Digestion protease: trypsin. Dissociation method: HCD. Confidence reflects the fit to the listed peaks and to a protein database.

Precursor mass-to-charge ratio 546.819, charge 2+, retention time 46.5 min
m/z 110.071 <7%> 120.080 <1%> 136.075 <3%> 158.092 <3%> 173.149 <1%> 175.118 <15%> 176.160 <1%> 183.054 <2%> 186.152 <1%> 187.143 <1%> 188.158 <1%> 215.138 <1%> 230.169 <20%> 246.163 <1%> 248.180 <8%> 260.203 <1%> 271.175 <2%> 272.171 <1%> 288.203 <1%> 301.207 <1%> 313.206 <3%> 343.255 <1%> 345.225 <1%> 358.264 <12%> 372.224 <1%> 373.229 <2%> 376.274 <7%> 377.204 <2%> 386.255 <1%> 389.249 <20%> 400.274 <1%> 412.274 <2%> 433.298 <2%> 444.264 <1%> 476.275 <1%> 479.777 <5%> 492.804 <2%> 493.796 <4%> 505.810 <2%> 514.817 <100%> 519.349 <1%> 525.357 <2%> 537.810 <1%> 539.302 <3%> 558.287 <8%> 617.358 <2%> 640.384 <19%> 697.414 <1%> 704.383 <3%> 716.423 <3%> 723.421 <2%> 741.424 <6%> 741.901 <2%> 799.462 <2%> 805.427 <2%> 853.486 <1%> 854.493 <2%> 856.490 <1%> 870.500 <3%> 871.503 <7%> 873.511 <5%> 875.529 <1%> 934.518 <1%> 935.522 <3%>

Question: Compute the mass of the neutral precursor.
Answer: Multiplying (m/z − 1.00728) by 2 gives a neutral mass of 1091.623 Da.

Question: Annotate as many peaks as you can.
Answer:
- 175.118: y1 +R
- 288.203: y2 +L
- 389.249: y3 +T
- 617.358: y5 +LD
- 716.423: y6 +V
- 377.204: b1 +(+229.16)-M(+15.99)
- 476.275: b2 +V
- 704.383: b4 +LD
- 805.427: b5 +T
- 158.092: y1-NH3
- 271.175: y2-NH3
- 372.224: y3-NH3
- 412.274: b2-CH4SO
- 525.357: b3-CH4SO
- 640.384: b4-CH4SO
- 514.817: precursor-CH4SO++
- 537.810: precursor-H2O++
- 230.169: tag ion

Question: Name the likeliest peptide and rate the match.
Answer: (+229.16)-M(+15.99)VLDTLR
ID confidence: confident
Other contenders: none close